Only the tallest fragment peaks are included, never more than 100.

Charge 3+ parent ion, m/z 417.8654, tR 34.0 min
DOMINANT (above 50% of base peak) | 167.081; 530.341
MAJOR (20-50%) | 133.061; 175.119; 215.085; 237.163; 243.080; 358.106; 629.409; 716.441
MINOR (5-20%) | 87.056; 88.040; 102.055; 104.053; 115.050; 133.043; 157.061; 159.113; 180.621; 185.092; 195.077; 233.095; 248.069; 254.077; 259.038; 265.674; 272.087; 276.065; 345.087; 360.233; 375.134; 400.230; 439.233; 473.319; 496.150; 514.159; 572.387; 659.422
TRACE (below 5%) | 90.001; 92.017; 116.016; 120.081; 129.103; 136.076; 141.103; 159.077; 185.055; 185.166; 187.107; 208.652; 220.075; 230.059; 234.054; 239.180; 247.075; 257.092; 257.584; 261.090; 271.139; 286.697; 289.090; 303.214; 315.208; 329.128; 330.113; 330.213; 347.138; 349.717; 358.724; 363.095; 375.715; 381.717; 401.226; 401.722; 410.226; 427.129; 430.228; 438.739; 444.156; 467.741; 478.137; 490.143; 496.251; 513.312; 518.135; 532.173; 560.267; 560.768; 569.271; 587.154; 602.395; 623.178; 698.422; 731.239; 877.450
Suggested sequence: EMDC[Carbamidomethyl]SVLK[GG]R
Posterior probability: 99%
Molecular formula: C49H86N16O18S2 | Precursor error: -0.3 ppm | Bonds covered: 6 of 8 | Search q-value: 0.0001 | Protein: Dual specificity protein phosphatase 4 (Dusp4, Q8BFV3) | Order not shown by the fragments: E1-M2, L7-K8
Peaks accounted for:
immonium D	88.040
a1	102.055
immonium M	104.053
immonium C(cam)	133.043
y1	175.119
a2	233.095
b2-H2O	243.080
b2	261.090
y3(2+)	265.674
y4(2+)	315.208
int. C[Carbamidomethyl]SV-H2O	329.128
int. DC[Carbamidomethyl]S-H2O	345.087
int. C[Carbamidomethyl]SV	347.138
y5-H2O(2+)	349.717
b3-H2O	358.106
y5(2+)	358.724
int. DC[Carbamidomethyl]S	363.095
y2-NH3	400.230
y6-NH3(2+)	430.228
y6(2+)	438.739
y7(2+)	496.251
y3-NH3	513.312
b4-H2O	518.135
y3	530.341
b5	623.178
y4	629.409
y5	716.441

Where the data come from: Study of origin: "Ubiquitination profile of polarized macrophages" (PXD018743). The sample analysed here came from Mus musculus. Conditions of this sample: material: macrophages; treatment: interleukin-4; extract: K-ε-GG ubiquitin remnant peptide enrichment. The protease used was trypsin. Acquired on Q Exactive with HCD.